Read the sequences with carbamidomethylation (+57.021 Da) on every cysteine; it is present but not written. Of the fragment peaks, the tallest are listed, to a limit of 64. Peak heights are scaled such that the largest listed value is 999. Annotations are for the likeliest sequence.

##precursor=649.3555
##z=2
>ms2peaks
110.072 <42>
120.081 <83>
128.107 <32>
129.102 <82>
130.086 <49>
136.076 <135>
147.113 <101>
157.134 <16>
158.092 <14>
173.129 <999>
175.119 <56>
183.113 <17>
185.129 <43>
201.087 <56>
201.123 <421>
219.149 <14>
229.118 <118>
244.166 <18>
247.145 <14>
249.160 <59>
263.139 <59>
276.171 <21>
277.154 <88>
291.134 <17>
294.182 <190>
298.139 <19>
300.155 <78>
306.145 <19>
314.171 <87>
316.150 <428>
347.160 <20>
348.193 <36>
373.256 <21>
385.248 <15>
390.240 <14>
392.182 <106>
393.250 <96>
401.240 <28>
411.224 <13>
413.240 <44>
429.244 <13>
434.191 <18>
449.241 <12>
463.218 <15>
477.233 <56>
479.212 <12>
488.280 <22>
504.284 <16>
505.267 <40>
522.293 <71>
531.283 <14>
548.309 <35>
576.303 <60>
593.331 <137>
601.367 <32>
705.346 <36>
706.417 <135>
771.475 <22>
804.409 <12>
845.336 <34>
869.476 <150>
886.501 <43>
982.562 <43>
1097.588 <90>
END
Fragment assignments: y(1) +K 147.113, y(2) +F 294.182, y(3) +V 393.250, y(4) +E 522.293, y(5) +A 593.331, y(6) +L 706.417, y(7) +Y 869.476, y(8) +L 982.562, y(9) +D 1097.588, b(2) +SL 201.123, b(3) +D 316.150, y(1)-H2O 129.102, y(1)-NH3 130.086, y(2)-H2O 276.171, y(2)-NH3 277.154, y(4)-H2O 504.284, y(4)-NH3 505.267, y(5)-NH3 576.303, b(2)-H2O 183.113, b(3)-H2O 298.139, b(4)-H2O 411.224, a(2) 173.129, int LA-CO 157.134, int LA 185.129, int AE 201.087, int VF-CO 219.149, int LD 229.118, int VF 247.145, int AEV 300.155, int LAE 314.171, int YLA 348.193, int LYL 390.240, int DLY 392.182, int LAEV 413.240, int YLAE 477.233, immonium F 120.081, immonium Y 136.076
Rank 1: SLDLYLAEVFK (confidence 0.99)
Monoisotopic mass: 1296.6966 Da; Order taken from the database: S1-L2

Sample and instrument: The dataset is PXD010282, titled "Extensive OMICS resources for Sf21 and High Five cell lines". Organisms in this study: Spodoptera frugiperda and Trichoplusia ni. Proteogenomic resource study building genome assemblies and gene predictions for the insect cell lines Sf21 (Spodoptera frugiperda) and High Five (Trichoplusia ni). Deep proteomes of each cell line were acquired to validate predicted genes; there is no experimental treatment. Conditions of this sample: strain: Sf21; material: cells; extract: tryptic peptides, high pH reversed-phase prefractionated; method: MaxQuant Andromeda peak list, HCD FTMS. Proteolytic enzyme: trypsin. Fragment m/z values are singly charged equivalents where a charge could be assigned, and as recorded otherwise.